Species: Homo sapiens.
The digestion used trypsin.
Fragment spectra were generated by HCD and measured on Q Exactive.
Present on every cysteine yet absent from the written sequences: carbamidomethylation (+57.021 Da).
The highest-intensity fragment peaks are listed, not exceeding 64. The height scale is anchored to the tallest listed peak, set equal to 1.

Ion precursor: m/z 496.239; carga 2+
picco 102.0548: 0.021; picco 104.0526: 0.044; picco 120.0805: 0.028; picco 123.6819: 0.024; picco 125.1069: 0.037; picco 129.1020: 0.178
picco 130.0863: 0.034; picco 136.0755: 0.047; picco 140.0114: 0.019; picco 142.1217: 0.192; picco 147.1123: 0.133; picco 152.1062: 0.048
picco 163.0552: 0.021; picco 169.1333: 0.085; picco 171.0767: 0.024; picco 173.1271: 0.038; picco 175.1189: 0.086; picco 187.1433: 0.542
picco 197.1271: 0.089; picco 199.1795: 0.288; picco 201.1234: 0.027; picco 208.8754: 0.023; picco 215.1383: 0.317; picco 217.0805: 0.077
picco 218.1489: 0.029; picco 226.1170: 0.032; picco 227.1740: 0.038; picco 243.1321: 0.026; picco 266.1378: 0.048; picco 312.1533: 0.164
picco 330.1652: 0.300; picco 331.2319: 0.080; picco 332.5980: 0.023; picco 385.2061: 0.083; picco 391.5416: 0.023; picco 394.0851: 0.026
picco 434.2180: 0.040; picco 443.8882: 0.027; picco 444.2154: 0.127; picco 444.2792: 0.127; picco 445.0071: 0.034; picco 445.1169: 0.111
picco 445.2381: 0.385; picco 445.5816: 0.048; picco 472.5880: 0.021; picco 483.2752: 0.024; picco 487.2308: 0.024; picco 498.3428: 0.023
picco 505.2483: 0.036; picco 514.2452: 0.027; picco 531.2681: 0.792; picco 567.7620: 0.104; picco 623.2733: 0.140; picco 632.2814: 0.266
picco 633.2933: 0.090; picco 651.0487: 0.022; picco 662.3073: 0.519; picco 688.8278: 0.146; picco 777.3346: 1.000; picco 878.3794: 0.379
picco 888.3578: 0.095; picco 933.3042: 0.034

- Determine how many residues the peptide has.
  Peptide length = 8 residues.

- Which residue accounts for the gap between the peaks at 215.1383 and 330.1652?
  Subtraction gives 115.0269, which matches the residue mass of aspartate (D) (115.0269).

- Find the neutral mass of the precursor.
  The calculation (m/z − 1.00728) × 2 returns 990.463 Da.

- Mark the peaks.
  175.1189 -> y1, 434.2180 -> y3, 531.2681 -> y4, 266.1378 -> y4²⁺, 662.3073 -> y5, 777.3346 -> y6, 878.3794 -> y7, 215.1383 -> b2, 330.1652 -> b3, 514.2452 -> y4-NH3, 197.1271 -> b2-H2O, 312.1533 -> b3-H2O, 187.1433 -> a2, 487.2308 -> prec-H2O²⁺, 217.0805 -> internal-TD, 226.1170 -> internal-PQ, 104.0526 -> imm. M

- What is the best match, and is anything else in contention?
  {"LTDMPQMR": "99%"}

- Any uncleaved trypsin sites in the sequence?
  It has none.

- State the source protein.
  Fibrinogen alpha chain (FGA, P02671), residues 251 to 258.

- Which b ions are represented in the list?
  b2 and b3.

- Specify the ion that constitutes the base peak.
  For m/z 777.3346, the assignment is y6: the last 6 residues (DMPQMR), charge 1+.